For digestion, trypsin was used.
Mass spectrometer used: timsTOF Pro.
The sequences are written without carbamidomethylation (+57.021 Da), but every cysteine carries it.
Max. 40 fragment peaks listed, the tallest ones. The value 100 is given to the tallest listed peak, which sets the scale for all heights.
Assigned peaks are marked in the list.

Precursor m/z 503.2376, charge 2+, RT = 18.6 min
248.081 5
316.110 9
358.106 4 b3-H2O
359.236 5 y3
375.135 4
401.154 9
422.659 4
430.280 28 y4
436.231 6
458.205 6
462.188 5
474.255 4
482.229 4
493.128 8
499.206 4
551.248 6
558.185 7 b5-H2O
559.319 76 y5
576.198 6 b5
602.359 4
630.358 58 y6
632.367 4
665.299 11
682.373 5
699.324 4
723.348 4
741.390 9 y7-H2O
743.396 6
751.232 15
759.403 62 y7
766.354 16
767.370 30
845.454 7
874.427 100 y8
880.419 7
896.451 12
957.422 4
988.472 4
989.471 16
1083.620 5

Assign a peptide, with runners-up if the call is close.
MDEAEAIAR - near certain, 99%